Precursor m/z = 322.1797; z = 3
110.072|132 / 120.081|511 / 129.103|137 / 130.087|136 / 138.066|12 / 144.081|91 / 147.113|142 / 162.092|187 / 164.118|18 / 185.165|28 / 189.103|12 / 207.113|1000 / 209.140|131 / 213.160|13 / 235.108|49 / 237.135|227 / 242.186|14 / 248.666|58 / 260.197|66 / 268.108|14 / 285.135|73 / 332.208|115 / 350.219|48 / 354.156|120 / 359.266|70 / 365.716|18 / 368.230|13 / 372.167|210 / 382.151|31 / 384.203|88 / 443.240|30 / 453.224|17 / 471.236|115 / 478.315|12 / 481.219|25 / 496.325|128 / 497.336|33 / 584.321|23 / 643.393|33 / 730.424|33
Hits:
1) SFSFHVIK	very strong
Chemical formula: C47H69N11O11; Calculated mass: 963.5178 Da; Precursor error: -0.5 ppm; Protein: Cerebellin-4 (CBLN4, Q9NTU7); Taxon: Homo sapiens; Order not shown by the fragments: S1-F2
Assignments: 110.072 -> imm(H) | 120.081 -> imm(F) | 129.103 -> y1-H2O | 130.087 -> y1-NH3 | 147.113 -> y1 | 185.165 -> int(VI-CO) | 207.113 -> a2 | 209.140 -> int(HV-CO) | 213.160 -> int(VI) | 235.108 -> b2 | 237.135 -> int(HV) | 242.186 -> y2-H2O | 248.666 -> y4^2 | 260.197 -> y2 | 285.135 -> int(FH) | 350.219 -> int(HVI) | 354.156 -> int(SFH-H2O) | 359.266 -> y3 | 365.716 -> y6^2 | 372.167 -> int(SFH) | 384.203 -> int(FHV) | 471.236 -> int(SFHV) | 478.315 -> y4-H2O | 496.325 -> y4 | 643.393 -> y5 | 730.424 -> y6

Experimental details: Biological source: Homo sapiens. Fragmented by HCD.